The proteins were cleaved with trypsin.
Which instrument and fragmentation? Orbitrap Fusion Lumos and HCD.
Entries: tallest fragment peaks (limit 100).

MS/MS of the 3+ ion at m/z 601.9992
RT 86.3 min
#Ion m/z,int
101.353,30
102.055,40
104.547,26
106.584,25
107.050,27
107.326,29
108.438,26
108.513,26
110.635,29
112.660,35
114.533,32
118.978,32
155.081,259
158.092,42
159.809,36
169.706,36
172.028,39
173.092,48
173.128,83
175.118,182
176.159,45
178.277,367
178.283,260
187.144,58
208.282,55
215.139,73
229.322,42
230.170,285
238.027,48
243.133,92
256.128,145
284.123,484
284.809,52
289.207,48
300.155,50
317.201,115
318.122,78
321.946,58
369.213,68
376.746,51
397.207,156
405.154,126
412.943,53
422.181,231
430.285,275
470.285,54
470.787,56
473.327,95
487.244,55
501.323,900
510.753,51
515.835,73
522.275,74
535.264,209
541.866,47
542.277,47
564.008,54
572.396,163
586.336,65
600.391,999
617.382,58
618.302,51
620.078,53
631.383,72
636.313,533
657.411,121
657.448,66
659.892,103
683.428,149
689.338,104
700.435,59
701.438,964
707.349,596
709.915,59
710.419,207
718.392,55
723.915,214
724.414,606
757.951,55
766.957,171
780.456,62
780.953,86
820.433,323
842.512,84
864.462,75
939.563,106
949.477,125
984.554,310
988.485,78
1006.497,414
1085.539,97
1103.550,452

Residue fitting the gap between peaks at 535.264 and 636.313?
Taking the difference yields 101.049, in agreement with threonine (T), residue mass 101.048.

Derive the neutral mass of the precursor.
The neutral mass is 1802.976 Da, from (m/z − 1.00728) × 3.

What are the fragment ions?
175.118  y1
422.181  y3
535.264  y4
636.313  y5
707.349  y6
820.433  y7
949.477  y8
1006.497  y9
1103.550  y10
317.201  b1
430.285  b2
501.323  b3
600.391  b4
701.438  b5
984.554  b8
158.092  y1-NH3
318.122  y2-NH3
405.154  y3-NH3
618.302  y5-H2O
689.338  y6-H2O
988.485  y9-H2O
1085.539  y10-H2O
683.428  b5-H2O
289.207  a1
473.327  a3
572.396  a4
155.081  internal-PG
173.092  internal-AT
187.144  internal-TI-CO
215.139  internal-TI
243.133  internal-EL
256.128  internal-TPG
284.123  internal-PGE
300.155  internal-GEL
369.213  internal-AVTP
397.207  internal-PGEL
102.055  E immonium
230.170  whole tag

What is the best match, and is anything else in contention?
- (+229.16)-SLAVTPGELATISC(+57.02)R 0.99

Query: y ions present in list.
y1, y3, y4, y5, y6, y7, y8, y9 and y10.

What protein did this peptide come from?
Ig-like domain-containing protein (A0A8C0SLK7, Canis lupus), residues 30 to 44 (not unique: other genes encoding it, 2).